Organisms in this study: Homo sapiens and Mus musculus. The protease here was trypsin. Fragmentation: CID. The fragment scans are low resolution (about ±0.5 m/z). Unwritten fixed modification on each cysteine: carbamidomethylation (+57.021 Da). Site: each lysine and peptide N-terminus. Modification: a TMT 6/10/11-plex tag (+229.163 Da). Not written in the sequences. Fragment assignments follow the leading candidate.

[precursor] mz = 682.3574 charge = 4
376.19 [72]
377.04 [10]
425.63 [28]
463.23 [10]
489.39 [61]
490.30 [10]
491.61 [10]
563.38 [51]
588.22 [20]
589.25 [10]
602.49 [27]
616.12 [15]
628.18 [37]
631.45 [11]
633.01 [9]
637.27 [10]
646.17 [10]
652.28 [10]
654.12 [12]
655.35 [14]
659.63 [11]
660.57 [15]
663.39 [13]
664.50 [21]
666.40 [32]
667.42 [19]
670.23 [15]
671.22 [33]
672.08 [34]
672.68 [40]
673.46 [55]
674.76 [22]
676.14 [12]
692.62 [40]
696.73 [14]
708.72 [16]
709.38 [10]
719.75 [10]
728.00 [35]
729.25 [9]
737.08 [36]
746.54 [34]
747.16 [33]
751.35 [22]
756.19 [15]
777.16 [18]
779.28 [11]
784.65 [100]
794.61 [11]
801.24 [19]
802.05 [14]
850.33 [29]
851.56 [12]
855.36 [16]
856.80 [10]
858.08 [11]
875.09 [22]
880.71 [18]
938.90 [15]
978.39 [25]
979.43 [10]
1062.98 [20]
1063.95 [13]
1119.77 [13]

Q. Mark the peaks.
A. 376.19: y1, 489.39: y2, 673.46: y4, 672.68: y10^2, 692.62: b10^2, 737.08: y11^2, 850.33: b6, 602.49: y3, 978.39: b7, 751.35: b5, 875.09: y13^2, 588.22: b4, 1062.98: b17^2, 801.24: y12^2 or y5, 938.90: y14^2, 1119.77: b18^2, 589.25: b4 isotope, 377.04: y1 isotope, 979.43: b7 isotope, 490.30: y2 isotope

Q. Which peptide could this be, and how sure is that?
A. TGEAYVQFEEPEMANQALLK (prob. 99%)

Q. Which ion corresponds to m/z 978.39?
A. m/z 978.39 represents b7, namely the first 7 residues (TGEAYVQ), charge 1+.

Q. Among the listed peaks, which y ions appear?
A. y1, y2, y3, y4, y10, y11, y13 and y14.

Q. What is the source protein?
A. G-rich sequence factor 1 (GRSF1, Q12849, Homo sapiens), residues 290 to 309; the same sequence is also encoded elsewhere (other genes: 1).

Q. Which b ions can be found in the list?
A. b4, b5, b6, b7, b10, b17 and b18.